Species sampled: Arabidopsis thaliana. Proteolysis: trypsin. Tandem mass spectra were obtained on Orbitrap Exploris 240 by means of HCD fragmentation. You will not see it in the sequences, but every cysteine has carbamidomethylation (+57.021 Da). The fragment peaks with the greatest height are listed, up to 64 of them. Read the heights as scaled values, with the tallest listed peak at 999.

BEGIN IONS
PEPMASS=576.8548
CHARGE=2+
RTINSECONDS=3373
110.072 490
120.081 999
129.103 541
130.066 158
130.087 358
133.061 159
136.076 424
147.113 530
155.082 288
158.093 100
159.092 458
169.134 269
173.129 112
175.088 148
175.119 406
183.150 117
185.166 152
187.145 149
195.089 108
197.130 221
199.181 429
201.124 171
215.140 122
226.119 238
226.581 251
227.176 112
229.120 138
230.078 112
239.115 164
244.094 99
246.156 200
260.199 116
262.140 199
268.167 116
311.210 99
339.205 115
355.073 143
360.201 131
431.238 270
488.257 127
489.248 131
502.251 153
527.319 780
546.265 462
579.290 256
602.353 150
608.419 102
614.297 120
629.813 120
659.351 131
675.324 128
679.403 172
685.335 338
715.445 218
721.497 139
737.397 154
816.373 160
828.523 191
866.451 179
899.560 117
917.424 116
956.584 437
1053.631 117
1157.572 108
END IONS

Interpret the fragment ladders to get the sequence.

The precursor ion at m/z 576.8548 carries charge 2+, so its neutral mass is 1151.695 Da.

The y series goes from the C-terminus, and its starting value is water plus a proton (19.018):
y1 147.113: +128.095 = K
y2 262.140: +115.027 = D
y? 602.353: +340.213 = a stretch that the mass alone does not identify
y? 715.445: +113.092 = L/I
y? 828.523: +113.078 = L/I
y? 899.560: +71.037 = A
y? 956.584: +57.024 = G
y? 1053.631: +97.047 = P
Subtracting the last y ion from MH+: 99.07 = V

Reading, N- to C-terminus: VPGALL{340.213}DK (unresolved stretches are given as masses). Leu and Ile weigh the same, so both are written L.

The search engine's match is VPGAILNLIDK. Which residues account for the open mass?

NLI weighs 340.211, for the gap of 340.213.
Whole peptide: calculated 1151.691 Da, measured 1151.695.

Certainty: 99%
Ion assignments:
527.32 y10^2
129.10 y1-H2O
147.11 y1
956.58 y9
130.09 y1-NH3
169.13 a2
226.12 int PGA
197.13 b2
715.45 y6
262.14 y2
828.52 y7
602.35 y5
899.56 y8
1053.63 y10
339.21 int PGAI